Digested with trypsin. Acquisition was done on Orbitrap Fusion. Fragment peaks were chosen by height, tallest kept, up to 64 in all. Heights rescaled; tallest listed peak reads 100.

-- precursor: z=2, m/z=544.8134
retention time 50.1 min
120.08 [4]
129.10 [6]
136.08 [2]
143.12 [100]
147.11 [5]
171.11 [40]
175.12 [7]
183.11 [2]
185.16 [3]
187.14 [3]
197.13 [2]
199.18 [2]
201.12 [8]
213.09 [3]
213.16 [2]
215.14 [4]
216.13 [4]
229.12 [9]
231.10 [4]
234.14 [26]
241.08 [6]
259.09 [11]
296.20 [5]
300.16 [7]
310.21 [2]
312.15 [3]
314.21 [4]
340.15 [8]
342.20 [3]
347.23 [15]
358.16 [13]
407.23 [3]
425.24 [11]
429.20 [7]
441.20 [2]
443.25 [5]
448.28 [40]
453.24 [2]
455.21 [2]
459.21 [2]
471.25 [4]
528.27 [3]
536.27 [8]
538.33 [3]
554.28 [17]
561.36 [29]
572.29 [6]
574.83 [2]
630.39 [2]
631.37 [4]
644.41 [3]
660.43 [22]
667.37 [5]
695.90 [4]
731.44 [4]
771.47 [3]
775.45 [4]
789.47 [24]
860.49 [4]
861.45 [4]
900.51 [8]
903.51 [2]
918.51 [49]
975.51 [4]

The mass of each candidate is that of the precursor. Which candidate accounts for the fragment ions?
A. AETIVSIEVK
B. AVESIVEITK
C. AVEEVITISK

Candidate C. Matched b and y ions per candidate: 1 for A, 5 for B and 12 for C.

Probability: 99%
Fragment ions: 143.12: a2 | 918.51: y8 | 448.28: y4 | 171.11: b2 | 561.36: y5 | 234.14: y2 | 789.47: y7 | 660.43: y6 | 347.23: y3 | 358.16: internal-VEE | 259.09: internal-EE | 229.12: internal-VE | 900.51: y8-H2O | 201.12: internal-IS | 340.15: internal-VEE-H2O | 300.16: b3 | 429.20: b4 | 241.08: internal-EE-H2O | 129.10: y1-H2O | 147.11: y1 | 296.20: internal-VIT-H2O | 443.25: internal-EVIT | 471.25: internal-EEVI | 215.14: internal-IT | 231.10: internal-EE-CO | 314.21: internal-VIT | 216.13: y2-H2O | 187.14: internal-IT-CO | 771.47: y7-H2O | 185.16: internal-VI-CO | 528.27: b5 | 342.20: internal-EVI | 213.16: internal-VI | 197.13: internal-IT-H2O | 183.11: internal-IS-H2O